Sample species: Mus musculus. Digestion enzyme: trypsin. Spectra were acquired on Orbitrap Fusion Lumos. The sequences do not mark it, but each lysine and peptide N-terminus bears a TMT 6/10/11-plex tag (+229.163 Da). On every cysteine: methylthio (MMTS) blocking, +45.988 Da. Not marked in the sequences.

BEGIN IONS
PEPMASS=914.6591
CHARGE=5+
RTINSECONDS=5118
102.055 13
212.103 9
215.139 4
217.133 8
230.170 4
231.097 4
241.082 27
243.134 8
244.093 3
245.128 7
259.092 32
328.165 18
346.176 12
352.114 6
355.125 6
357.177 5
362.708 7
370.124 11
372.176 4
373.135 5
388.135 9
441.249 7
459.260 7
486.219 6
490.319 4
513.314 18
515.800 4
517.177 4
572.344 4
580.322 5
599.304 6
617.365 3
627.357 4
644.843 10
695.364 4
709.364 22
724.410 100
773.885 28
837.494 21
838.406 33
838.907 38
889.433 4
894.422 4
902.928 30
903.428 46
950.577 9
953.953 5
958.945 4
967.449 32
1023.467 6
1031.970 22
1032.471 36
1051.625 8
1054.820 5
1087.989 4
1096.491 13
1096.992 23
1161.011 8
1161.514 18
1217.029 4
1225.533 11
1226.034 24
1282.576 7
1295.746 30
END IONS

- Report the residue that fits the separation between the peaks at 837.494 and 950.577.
  With a residue mass of 113.084, leucine or isoleucine (L/I) matches the gap of 113.083.

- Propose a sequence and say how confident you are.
    KQGEEEEEEEEEEEEEILEENLLPFTIIPNPLAGR, 99%

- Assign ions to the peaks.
  513.314: y5, 627.357: y6, 724.410: y7, 362.708: y7++, 837.494: y8, 950.577: y9, 1051.625: y10, 1295.746: y12, 515.800: b5++, 580.322: b6++, 644.843: b7++, 709.364: b8++, 773.885: b9++, 838.406: b10++, 902.928: b11++, 967.449: b12++, 1031.970: b13++, 1096.491: b14++, 1161.011: b15++, 1225.533: b16++, 894.422: b11-NH3++, 1217.029: b16-NH3++, 212.103: internal-PN, 215.139: internal-TI, 217.133: internal-PF-CO, 231.097: internal-EE-CO, 241.082: internal-EE-H2O, 243.134: internal-EI, 244.093: internal-EN, 245.128: internal-PF, 259.092: internal-EE, 328.165: internal-PFT-H2O, 346.176: internal-PFT, 355.125: internal-EEN-H2O, 357.177: internal-ENL, 370.124: internal-EEE-H2O, 372.176: internal-EEI, 373.135: internal-EEN, 388.135: internal-EEE, 459.260: internal-LPFT, 486.219: internal-LEEN, 517.177: internal-EEEE, 572.344: internal-PFTII, 102.055: Imm-E, 230.170: cleaved tag, 838.907: b10++ iso1, 903.428: b11++ iso1, 1032.471: b13++ iso1, 1096.992: b14++ iso1, 1161.514: b15++ iso1, 1226.034: b16++ iso1

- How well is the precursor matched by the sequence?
  By calculation the m/z is 914.6590, which means an error of +0.1 ppm.

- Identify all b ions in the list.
  b5, b6, b7, b8, b9, b10, b11, b12, b13, b14, b15 and b16.

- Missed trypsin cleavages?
  Yes: after K1 (1 in all).